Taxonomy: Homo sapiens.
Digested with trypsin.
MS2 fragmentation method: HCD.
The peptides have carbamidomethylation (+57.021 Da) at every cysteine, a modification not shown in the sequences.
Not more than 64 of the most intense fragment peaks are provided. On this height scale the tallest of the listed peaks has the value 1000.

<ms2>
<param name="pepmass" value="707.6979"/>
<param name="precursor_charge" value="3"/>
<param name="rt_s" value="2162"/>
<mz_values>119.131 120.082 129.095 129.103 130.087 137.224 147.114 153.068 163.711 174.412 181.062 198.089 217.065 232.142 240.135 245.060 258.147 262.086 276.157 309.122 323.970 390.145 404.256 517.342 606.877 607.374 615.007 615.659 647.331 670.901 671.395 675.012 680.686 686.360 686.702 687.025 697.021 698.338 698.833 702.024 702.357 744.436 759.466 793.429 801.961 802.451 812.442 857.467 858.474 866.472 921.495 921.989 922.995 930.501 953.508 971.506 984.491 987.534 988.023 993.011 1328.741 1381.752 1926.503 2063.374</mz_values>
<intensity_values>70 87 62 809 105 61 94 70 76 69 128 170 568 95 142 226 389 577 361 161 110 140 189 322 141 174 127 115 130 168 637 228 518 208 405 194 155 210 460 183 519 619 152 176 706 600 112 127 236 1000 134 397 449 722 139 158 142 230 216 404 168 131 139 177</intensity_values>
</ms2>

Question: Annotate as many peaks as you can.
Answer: [(120.082, "immonium F"), (129.103, "y1-H2O"), (130.087, "y1-NH3"), (147.114, "y1"), (198.089, "b2-CH4SO"), (245.060, "b2-NH3"), (258.147, "y2-H2O"), (262.086, "b2"), (276.157, "y2"), (390.145, "b3"), (404.256, "y3"), (517.342, "y4"), (606.877, "y10(2+)"), (607.374, "y10(2+)+i"), (670.901, "y11(2+)"), (686.360, "prec-CH4SO(3+)"), (702.024, "prec-NH3(3+)"), (744.436, "y12(2+)"), (759.466, "y6"), (793.429, "y13-NH3(2+)"), (801.961, "y13(2+)"), (857.467, "y14-H2O(2+)"), (866.472, "y14(2+)"), (921.495, "y15-H2O(2+)"), (921.989, "y15-NH3(2+)"), (930.501, "y15(2+)"), (987.534, "y16(2+)")]

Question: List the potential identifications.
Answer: M[Oxidation]NQEDFQSRPILELKEK
How sure: 99%

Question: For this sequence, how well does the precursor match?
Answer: We calculate m/z 707.6930, so the error is +6.9 ppm.

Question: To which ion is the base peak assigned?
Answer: m/z 866.472 is assigned as y14(2+), that is, the last 14 residues (EDFQSRPILELKEK), charge 2+.

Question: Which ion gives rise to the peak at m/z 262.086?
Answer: m/z 262.086: b2, the first 2 residues (MN), charge 1+.

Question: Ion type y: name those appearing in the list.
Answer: y1, y2, y3, y4, y6, y10, y11, y12, y13, y14, y15 and y16.